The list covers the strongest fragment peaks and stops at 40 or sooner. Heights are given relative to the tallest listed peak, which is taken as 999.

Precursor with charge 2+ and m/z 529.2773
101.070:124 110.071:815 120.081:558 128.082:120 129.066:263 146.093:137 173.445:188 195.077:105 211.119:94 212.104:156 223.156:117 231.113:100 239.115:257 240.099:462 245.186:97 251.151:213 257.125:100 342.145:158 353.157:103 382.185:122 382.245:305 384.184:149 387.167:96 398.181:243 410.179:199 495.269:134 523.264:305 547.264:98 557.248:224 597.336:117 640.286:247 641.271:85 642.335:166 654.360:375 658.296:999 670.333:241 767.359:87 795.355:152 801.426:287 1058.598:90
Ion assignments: 245.186 is y2; 382.245 is y3; 597.336 is y5; 654.360 is y6; 801.426 is y7; 257.125 is b2; 239.115 is b2-H2O; 240.099 is b2-NH3; 387.167 is b3-NH3; 658.296 is b6-H2O; 795.355 is b7-H2O; 398.181 is b7-H2O++; 101.070 is a1; 223.156 is int(HL-CO); 251.151 is int(HL); 353.157 is int(SQH); 410.179 is int(GSQH); 110.071 is imm(H); 120.081 is imm(F)
Candidate sequences:
1. QQFGSQHLL: 0.99
Monoisotopic mass: 1056.5352 Da
Precursor error: +4.5 ppm
Cleavages seen: 5 of 8
From protein: Histone-lysine N-methyltransferase 2C (KMT2C, Q8NEZ4)
Residues: 1786-1794
Taxon: Homo sapiens
Observed mass: 1056.540 Da
Residues whose order the peaks leave open: S5-Q6

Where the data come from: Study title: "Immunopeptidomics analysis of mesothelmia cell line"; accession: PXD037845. The sample is from Homo sapiens. HLA class I immunopeptidome of a patient-derived epithelioid mesothelioma cell line, explored to find candidate tumor antigens (cancer testis antigens, endogenous retrovirus-derived and modified peptides) for vaccines. HLA-I peptides were immunoprecipitated from one cell line and fractionated into 10 pooled RP-HPLC fractions, each analysed by LC-MS/MS. Cryomilled cells lysed in IGEPAL buffer; HLA-I complexes captured with W6/32 antibody, eluted with 10% acetic acid, RP-HPLC fractionated into 48 fractions concatenated to 10; nanoLC C18 Orbitrap Fusion DDA, HCD, no enzyme. The peptides were measured without protease digestion. Spectra were acquired on Orbitrap Fusion.